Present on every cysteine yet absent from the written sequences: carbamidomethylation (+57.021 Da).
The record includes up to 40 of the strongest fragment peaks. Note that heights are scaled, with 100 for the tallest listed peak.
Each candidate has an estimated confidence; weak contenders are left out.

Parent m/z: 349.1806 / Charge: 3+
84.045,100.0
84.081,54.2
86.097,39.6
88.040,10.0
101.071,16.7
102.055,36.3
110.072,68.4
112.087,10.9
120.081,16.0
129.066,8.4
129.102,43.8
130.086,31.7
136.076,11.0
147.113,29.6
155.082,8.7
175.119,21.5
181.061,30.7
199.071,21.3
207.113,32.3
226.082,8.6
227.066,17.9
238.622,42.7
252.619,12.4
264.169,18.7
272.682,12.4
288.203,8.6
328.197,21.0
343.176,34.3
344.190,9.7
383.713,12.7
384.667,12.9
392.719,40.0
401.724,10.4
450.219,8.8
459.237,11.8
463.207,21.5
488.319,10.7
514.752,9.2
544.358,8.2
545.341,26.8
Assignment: QDEEQRLK (near certain, 99%)
PTMs: none; Chemical formula: C42H72N14O17; Theoretical neutral mass: 1044.5200 Da; Intensity explained: 61%; Protein match: Calreticulin (Calr, P14211); Observed mass: 1044.520 Da
Ion assignments: 84.045 imm. E-H2O; 84.081 imm. K-NH3; 86.097 imm. L/I; 88.040 imm. D; 101.071 a1; 102.055 imm. E; 112.087 imm. R-NH3; 129.102 y1-H2O; 130.086 y1-NH3; 147.113 y1; 226.082 b2-H2O; 227.066 b2-NH3; 264.169 y4-NH3^2+; 272.682 y4^2+; 328.197 y5-H2O^2+; 343.176 prec-H2O^3+; 384.667 b6-H2O^2+; 392.719 y6-H2O^2+; 401.724 y6^2+; 450.219 b7^2+; 459.237 y7^2+; 544.358 y4

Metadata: Sample from Mus musculus. Retinal proteomes of inherited retinal degeneration mouse models were compared with age- and sex-matched wild-type mice to find shared disease pathways and possible drug targets in retinitis pigmentosa. This set holds the rd10 cohort reared in darkness to postnatal day 28, then moved to cyclic light and sampled at postnatal day 38, with 6 rd10 and 6 wild-type retinas analysed by data-dependent acquisition. The sample: material: retina; genotype: Pde6b rd10 homozygous; health: retinitis pigmentosa model; time: postnatal day 38; setting: dark rearing to postnatal day 28, then cyclic light rearing for 9 days; sex: female. Digestion: trypsin. The mass spectrometer used was Q Exactive, with HCD as the fragmentation method.